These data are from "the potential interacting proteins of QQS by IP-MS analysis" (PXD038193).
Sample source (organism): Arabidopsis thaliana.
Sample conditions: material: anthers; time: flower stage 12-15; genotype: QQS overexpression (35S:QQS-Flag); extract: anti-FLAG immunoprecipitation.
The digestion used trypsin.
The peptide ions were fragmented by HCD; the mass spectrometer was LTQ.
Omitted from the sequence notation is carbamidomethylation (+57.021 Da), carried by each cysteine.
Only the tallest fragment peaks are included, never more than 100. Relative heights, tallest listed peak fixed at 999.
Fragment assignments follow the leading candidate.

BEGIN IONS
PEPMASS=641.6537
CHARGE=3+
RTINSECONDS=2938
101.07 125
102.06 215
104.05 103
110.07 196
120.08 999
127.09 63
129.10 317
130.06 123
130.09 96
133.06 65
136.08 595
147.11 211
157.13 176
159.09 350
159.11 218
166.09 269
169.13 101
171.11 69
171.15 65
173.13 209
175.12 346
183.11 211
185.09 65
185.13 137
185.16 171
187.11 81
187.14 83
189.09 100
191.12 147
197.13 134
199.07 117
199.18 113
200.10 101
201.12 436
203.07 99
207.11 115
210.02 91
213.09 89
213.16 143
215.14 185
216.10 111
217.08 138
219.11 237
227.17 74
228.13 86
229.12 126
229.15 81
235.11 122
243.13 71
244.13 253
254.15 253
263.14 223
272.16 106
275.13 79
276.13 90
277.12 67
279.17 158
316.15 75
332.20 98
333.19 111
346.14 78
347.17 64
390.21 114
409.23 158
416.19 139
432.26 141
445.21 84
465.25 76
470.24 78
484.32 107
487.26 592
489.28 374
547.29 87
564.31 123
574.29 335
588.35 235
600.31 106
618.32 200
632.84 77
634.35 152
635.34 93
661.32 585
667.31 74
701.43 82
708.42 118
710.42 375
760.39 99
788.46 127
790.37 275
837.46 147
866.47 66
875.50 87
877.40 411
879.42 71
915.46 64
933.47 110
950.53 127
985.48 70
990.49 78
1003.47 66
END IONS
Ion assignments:
imm F	120.08
y4	487.26
y6	661.32
b2	201.12
y8	877.40
y1	175.12
y5	574.29
y7	790.37
b3-H2O	254.15
y4++	244.13
imm E	102.06
b2-H2O	183.11
a2	173.13
b7	618.32
imm Q	101.07
y3	390.21
b10	933.47
b3	272.16
b7-H2O	600.31
int GAA	200.10
int AFG	276.13
b6	547.29
y4-NH3	470.24
y9	990.49
b10-H2O	915.46
int AFGA	347.17
Suggested sequence: LSAFGAALSDLSESSPSQR
Conf.: very strong
Mods: none | Formula: C81H131N23O31 | Error: +0.6 ppm | Share of listed intensity explained: 39% | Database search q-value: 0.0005 | Measured neutral mass: 1921.939 Da | Stretches of unproven order: L1-S2, F4-A6, L8-D10, S17-Q18